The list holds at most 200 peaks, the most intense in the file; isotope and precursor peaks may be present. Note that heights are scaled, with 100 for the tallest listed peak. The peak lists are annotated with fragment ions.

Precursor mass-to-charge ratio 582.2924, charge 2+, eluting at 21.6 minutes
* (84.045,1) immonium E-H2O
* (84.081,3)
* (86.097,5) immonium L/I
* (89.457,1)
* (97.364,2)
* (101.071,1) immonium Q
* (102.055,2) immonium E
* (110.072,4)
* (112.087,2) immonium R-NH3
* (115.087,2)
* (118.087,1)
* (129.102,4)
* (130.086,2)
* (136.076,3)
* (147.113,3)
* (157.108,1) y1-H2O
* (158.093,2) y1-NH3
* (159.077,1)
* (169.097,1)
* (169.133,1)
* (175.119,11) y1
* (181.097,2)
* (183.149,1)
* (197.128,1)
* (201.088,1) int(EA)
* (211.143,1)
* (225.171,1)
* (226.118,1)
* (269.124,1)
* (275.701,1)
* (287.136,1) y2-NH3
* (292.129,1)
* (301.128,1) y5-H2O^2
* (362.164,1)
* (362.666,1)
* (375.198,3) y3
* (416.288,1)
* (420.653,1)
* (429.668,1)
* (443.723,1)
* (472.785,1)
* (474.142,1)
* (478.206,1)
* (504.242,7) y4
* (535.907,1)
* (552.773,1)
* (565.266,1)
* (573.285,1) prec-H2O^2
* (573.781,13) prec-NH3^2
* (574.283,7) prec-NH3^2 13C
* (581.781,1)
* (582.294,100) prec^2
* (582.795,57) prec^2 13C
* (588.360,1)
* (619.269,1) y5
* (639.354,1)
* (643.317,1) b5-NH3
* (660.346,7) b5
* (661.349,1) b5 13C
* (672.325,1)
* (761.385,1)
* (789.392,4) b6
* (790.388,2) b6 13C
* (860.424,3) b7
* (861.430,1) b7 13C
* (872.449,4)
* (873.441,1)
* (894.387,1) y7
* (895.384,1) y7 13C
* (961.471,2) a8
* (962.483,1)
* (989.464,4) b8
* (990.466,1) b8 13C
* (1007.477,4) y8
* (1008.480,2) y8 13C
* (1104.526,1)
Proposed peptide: RLFQDEAER 99%
PTMs: none; Chemical formula: C49H78N16O17; Mass error: -2.4 ppm; Cleavages seen: 7 of 8; From protein: Transcriptional regulator, GntR family (Pden_4995, A1BC11); Measured neutral mass: 1162.570 Da; Order not fixed by the main ion series: F3-Q4

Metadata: The biological material was derived from Paracoccus denitrificans SD1. Experimental condition: material: cells. Proteins were digested with trypsin. The mass spectrometer used was Orbitrap Exploris 480, with HCD as the fragmentation method.